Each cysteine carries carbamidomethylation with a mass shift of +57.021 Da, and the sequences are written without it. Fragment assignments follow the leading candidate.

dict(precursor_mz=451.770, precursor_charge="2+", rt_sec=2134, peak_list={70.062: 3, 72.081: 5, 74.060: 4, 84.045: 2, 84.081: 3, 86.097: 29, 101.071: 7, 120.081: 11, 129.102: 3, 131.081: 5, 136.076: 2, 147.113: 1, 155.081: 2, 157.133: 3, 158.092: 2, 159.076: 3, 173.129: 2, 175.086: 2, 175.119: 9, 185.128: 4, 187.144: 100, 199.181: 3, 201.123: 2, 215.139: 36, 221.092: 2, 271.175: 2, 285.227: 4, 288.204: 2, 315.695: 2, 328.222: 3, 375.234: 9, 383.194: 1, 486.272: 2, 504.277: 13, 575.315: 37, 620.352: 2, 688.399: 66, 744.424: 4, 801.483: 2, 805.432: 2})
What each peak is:
175.12	y1 +R
288.20	y2 +L
375.23	y3 +S
504.28	y4 +E
575.32	y5 +A
688.40	y6 +L
801.48	y7 +L
215.14	b2 +TL
328.22	b3 +L
158.09	y1-17
271.18	y2-17
486.27	y4-18
74.06	a1
187.14	a2
157.13	int LA-28
173.13	int SL-28
185.13	int LA
201.12	int SL
84.05	immonium E-18
86.10	immonium L/I
Best hit: TLLAESLR
Chance of being right: 0.99
PTMs: none | Share of listed intensity explained: 83% | Cleavages seen: 7 of 7 | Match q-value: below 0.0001 | Protein's organism: Sordaria macrospora | Order not shown by the fragments: none

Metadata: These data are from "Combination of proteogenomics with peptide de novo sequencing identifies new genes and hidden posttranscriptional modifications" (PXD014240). This one is from Sordaria macrospora. The sample: strain: R19027 (wild type); genotype: wild type; genome: PRJNA391581; material: mycelium; time: 7 days; medium: BMM liquid medium; method: trypsin digestion, pH 8. The digesting enzyme was trypsin.